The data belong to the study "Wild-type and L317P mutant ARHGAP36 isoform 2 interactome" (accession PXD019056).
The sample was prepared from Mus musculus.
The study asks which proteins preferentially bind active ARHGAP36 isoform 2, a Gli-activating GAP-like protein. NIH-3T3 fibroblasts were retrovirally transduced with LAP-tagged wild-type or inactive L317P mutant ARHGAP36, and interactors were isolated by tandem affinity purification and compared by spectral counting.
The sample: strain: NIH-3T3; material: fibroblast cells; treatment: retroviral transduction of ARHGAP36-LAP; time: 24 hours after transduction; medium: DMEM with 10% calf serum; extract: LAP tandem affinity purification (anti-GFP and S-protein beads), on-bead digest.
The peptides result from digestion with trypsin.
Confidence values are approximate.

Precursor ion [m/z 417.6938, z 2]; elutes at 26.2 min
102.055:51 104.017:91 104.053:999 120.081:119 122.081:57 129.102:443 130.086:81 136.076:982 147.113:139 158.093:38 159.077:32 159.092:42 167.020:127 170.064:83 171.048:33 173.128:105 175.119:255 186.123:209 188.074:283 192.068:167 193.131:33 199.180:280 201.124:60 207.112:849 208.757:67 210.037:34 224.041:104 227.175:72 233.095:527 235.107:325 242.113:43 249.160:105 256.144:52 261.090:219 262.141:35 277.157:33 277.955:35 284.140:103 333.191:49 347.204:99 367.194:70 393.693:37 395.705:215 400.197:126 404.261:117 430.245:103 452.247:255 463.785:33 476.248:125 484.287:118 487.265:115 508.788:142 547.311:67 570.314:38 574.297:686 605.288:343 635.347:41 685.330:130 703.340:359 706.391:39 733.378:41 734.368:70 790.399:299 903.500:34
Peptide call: MESGPWK
Certainty: very high
Modifications: none
Theoretical neutral mass: 833.3742 Da
Error: -1.3 ppm
Backbone bonds with an ion: 6 of 6
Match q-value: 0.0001
Protein match: Small ribosomal subunit protein mS39 (Ptcd3, Q14C51)
Residues: 232-238
Taxon: Mus musculus
Order not shown by the fragments: none
Interpreted peaks: {"y1": 147.113, "y2": 333.191, "y3": 430.245, "y4": 487.265, "y5": 574.297, "y6": 703.340, "b2": 261.090, "y1-H2O": 129.102, "y1-NH3": 130.086, "y6-H2O": 685.330, "a2": 233.095, "int(SGP)": 242.113, "Imm-E": 102.055, "Imm-M": 104.053, "Imm-W": 159.092}
Apparently also in the isolation window: AYLLGKEEATR (3+, m/z 417.56): y1 175.119, b2 235.107, y3 347.204, y4 476.248, y5 605.288, y6 733.378, y7 790.399